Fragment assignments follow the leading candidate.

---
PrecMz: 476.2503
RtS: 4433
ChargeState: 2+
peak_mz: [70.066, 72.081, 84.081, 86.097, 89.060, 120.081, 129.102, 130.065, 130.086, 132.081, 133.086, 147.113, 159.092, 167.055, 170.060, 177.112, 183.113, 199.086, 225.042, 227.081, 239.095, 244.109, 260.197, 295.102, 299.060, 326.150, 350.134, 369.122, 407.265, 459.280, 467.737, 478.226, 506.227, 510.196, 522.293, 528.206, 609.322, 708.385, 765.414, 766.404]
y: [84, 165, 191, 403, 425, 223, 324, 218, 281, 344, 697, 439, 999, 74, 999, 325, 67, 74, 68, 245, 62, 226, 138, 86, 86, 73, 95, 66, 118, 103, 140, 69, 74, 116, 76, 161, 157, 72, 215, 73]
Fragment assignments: 147.113 = y1 +K; 260.197 = y2 +I; 407.265 = y3 +F; 522.293 = y4 +D; 609.322 = y5 +S; 708.385 = y6 +V; 765.414 = y7 +G; 244.109 = b2 +WG; 129.102 = y1-H2O; 130.086 = y1-NH3; 467.737 = precursor-NH3++; 350.134 = SDF internal; 72.081 = imm. V; 84.081 = imm. K-NH3; 86.097 = imm. L/I; 120.081 = imm. F; 159.092 = imm. W
Matches:
1. WGVSDFIK | 99%
Formula: C46H66N10O12
Observed mass: 950.486 Da

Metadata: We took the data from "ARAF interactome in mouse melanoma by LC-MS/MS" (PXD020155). The analysed material came from Mus musculus. Sample conditions: strain: NRAS-mutated mouse melanoma cells; material: cultured melanoma cells; medium: HAM F-12 with 10% fetal bovine serum; extract: anti-ARAF immunoprecipitation, on-bead tryptic digest. The peptides result from digestion with trypsin. The spectra come from Q Exactive HF-X, and fragmentation was by HCD.